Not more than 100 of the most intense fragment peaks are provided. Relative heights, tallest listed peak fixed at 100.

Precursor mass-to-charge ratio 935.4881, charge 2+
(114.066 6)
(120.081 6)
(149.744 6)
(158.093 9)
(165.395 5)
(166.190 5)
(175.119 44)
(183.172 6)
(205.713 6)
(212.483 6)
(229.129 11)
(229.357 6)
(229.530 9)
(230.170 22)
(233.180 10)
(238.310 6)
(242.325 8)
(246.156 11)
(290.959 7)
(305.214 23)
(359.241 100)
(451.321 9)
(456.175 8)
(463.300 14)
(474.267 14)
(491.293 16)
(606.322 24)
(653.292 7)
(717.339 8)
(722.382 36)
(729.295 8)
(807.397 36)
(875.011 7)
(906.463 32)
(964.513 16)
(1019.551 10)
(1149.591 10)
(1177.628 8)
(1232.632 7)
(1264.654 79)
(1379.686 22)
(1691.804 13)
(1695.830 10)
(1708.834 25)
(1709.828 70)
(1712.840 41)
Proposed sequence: [TMTpro]-WDSNVIETFDIAR
Confidence: 0.99
Elemental formula: C78[13C]7H129N19[15N]2O26
Calculated monoisotopic mass: 1868.9593 Da
Precursor mass error: +1.2 ppm
Matched intensity: 62%
Backbone bonds with an ion: 11 of 12
Taxon: Mus musculus
Measured neutral mass: 1868.962 Da
Order not shown by the fragments: T8-F9
Identified fragments: 120.081 immonium F, 158.093 y1-NH3, 175.119 y1, 229.129 y2-NH3, 246.156 y2, 305.214 tag ion, 359.241 y3, 463.300 a1, 474.267 y4, 491.293 b1, 606.322 b2, 722.382 y6, 807.397 b4, 906.463 b5, 964.513 y8, 1019.551 b6, 1177.628 y10, 1264.654 y11, 1379.686 y12, 1695.830 b12

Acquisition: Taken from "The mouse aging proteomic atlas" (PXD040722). The material is from Mus musculus. Recorded for this sample: strain: C57BL/6J; genotype: wild type; mixed in run: ages 6, 15, 24 and 30 months. The digest was prepared with trypsin. Instrument | Orbitrap Fusion Lumos.